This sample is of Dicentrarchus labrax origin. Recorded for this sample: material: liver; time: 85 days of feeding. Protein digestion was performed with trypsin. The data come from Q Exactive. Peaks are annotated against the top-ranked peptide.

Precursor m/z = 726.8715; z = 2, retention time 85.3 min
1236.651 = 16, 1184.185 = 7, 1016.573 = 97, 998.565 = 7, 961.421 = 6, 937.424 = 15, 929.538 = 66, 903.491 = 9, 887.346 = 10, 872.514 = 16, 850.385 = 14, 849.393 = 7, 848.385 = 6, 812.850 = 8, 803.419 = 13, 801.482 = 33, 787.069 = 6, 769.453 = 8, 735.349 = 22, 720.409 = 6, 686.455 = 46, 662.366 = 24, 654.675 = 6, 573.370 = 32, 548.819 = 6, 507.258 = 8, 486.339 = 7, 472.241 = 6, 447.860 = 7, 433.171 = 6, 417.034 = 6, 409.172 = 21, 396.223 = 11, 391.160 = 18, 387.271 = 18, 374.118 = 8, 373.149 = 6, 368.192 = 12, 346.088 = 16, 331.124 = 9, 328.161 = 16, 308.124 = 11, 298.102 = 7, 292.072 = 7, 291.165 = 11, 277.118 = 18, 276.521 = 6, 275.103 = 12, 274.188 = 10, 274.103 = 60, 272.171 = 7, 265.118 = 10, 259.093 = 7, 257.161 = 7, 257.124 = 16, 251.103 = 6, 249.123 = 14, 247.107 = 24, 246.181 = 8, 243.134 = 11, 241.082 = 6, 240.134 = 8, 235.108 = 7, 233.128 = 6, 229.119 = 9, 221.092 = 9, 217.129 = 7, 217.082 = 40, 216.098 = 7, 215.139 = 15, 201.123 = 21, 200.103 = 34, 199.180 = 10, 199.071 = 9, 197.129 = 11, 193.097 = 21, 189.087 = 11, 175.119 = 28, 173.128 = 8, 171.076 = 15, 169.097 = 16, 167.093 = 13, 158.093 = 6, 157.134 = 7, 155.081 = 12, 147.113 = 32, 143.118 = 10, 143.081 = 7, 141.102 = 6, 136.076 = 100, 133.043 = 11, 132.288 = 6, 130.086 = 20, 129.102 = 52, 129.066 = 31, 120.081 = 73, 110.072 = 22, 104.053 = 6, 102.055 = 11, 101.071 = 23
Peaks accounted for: imm Y at 136.076; y10+ at 1016.573; y9+ at 929.538; b3+ at 274.103; y6+ at 686.455; b2+ at 217.082; y7+ at 801.482; y5+ at 573.370; y1+ at 175.119; y3+ at 387.271; y8+ at 872.514; y12+ at 1236.651; a2+ at 189.087; int GYS at 308.124; y2+ at 274.188; int SGAD at 331.124; b2-H2O+ at 199.071; y4+ at 486.339; int SGA at 216.098; y2-NH3+ at 257.161; y10-H2O+ at 998.565; y1-NH3+ at 158.093
Candidate: TDGYSGADISVIVR
Probability: 0.99
Runners-up: n/a
Modified residues: none
Chemical formula: C62H101N17O23
Monoisotopic mass: 1451.7256 Da
Backbone bonds with an ion: 12 of 13
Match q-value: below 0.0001
Order not fixed by the main ion series: T1-D2